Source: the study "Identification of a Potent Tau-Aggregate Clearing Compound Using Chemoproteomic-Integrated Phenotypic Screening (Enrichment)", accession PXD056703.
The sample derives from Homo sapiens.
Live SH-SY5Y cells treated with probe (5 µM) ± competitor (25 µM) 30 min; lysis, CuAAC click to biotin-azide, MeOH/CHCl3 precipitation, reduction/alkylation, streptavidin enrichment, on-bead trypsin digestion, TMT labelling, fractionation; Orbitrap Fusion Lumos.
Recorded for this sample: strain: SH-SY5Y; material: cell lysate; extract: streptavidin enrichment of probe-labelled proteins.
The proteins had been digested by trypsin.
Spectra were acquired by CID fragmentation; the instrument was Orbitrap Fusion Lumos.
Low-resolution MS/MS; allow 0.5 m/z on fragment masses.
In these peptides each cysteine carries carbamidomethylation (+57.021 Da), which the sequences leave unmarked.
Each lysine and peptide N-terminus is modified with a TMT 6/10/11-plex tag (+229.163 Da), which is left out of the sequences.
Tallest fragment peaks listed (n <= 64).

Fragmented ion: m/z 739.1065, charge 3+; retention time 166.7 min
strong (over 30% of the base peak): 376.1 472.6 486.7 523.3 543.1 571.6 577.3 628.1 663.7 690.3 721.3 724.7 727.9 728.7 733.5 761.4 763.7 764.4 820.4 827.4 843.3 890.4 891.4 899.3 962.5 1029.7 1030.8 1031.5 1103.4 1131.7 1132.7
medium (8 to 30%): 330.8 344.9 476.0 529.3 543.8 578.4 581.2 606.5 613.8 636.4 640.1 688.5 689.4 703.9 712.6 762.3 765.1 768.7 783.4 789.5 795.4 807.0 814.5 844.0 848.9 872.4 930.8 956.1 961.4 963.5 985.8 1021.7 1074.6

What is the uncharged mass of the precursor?
The neutral mass is 2214.298 Da, from (m/z − 1.00728) × 3.

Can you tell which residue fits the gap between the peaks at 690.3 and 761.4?
For a gap of 71.1, the match is alanine (A), with residue mass 71.0.

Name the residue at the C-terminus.
R = arginine.

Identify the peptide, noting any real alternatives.
1. TKPWIGLAEALGTLMR | near certain

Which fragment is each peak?
577.3 -> y5+, 690.3 -> y6+, 761.4 -> y7+, 890.4 -> y8+, 961.4 -> y9+, 1074.6 -> y10+, 1131.7 -> y11+, 688.5 -> b2+, 344.9 -> b2++, 543.1 -> b5++, 571.6 -> b6++, 628.1 -> b7++, 663.7 -> b8++, 727.9 -> b9++, 763.7 -> b10++, 820.4 -> b11++, 848.9 -> b12++, 899.3 -> b13++, 891.4 -> y8+ M+1, 1132.7 -> y11+ M+1

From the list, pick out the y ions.
y5, y6, y7, y8, y9, y10 and y11.

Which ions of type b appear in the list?
b2, b5, b6, b7, b8, b9, b10, b11, b12 and b13.

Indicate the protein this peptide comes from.
D-3-phosphoglycerate dehydrogenase (PHGDH, O43175), residues 329 to 344.